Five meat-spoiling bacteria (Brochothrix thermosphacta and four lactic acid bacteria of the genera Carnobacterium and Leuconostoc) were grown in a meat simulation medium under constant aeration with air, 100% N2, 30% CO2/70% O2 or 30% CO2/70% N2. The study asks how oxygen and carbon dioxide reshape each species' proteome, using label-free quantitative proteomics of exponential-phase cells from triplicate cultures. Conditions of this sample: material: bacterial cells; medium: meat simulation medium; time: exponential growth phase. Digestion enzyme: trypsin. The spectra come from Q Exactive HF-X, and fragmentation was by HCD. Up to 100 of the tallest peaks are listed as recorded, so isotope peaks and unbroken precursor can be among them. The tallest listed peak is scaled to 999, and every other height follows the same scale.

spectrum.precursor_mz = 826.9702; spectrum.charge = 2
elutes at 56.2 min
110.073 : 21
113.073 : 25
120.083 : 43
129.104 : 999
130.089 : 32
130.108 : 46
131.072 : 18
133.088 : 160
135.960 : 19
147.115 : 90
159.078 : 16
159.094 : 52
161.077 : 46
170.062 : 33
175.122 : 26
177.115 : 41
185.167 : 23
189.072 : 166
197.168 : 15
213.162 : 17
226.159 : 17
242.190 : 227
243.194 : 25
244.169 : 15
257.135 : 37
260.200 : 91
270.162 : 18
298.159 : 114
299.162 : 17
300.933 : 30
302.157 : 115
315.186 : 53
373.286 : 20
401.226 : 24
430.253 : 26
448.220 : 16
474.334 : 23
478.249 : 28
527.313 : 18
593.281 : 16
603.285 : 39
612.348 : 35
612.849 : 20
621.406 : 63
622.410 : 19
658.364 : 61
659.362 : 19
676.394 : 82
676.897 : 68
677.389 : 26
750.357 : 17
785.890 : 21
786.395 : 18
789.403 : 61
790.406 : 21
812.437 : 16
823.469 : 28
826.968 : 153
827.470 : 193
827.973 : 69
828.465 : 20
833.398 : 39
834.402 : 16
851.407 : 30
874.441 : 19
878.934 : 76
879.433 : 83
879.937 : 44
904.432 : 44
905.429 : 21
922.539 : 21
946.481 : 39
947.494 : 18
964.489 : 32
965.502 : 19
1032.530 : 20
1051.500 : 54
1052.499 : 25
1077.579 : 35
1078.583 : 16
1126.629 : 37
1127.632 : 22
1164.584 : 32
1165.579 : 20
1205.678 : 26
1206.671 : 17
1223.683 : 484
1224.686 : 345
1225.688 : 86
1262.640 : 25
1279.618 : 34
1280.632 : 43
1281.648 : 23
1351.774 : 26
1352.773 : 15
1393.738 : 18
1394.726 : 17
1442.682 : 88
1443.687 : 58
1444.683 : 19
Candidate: GMIKPGFVSDFTILK, confident
Modified residues: none
Elemental formula: C78H125N17O20S
Monoisotopic mass: 1651.9008 Da
Cleavages seen: 11 of 14
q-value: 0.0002
Observed mass: 1651.926 Da
Order not fixed by the main ion series: G1-M2, G6-F7, S9-D10
Fragment ions:
129.10,y1-H2O
1223.68,y11
1224.69,y11 13C
242.19,y2-H2O
827.47,parent++ 13C
189.07,b2
826.97,parent++
302.16,b3
260.20,y2
147.12,y1
1225.69,y11 13C2
676.39,y12++
827.97,parent++ 13C2
676.90,y12++ 13C
621.41,y5
161.08,a2
130.11,y1-H2O 13C
120.08,imm(F)
603.29,internal PGFVSD
1126.63,y10
612.35,y11++
130.09,y1-NH3
823.47,y7
1205.68,y11-H2O
1351.77,y12
430.25,b4
1262.64,b12-H2O
243.19,y2-H2O 13C
401.23,internal PGFV
474.33,y4
1127.63,y10 13C
922.54,y8
373.29,y3
1032.53,b10
612.85,y11++ 13C
622.41,y5 13C
527.31,b5
1393.74,b13
1206.67,y11-H2O 13C
1352.77,y12 13C